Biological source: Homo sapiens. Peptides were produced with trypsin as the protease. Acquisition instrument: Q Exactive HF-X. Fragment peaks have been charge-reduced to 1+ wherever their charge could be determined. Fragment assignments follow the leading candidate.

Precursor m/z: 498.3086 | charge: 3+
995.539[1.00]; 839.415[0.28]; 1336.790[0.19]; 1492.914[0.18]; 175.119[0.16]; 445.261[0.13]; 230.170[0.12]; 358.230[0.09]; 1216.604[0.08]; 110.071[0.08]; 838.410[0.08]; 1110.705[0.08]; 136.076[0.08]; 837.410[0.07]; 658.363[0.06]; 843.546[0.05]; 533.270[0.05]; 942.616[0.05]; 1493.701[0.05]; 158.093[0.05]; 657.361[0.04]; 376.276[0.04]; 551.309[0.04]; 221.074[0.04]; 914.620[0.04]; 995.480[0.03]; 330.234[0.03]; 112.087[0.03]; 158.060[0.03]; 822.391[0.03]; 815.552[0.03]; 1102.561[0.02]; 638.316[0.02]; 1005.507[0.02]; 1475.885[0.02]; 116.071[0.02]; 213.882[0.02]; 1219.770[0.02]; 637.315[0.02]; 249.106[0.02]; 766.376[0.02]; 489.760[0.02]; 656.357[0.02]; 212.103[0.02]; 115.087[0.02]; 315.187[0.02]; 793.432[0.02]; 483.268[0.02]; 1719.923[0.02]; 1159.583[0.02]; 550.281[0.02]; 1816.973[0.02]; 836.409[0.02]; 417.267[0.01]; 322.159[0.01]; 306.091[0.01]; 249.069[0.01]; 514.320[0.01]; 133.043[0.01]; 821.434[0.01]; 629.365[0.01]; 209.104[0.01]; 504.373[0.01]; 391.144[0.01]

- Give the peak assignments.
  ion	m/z
y1	175.119
y5	551.309
b1	358.230
b3	843.546
b4	942.616
b6	1110.705
y1-NH3	158.093
a1	330.234
a3	815.552
a4	914.620
precursor	1492.914
imm H	110.071
imm R-NH3	112.087
cleaved tag	230.170

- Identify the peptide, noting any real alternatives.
  (tmt)-QK(tmt)QVPAHAR
Reliability: 99%
Close rivals: -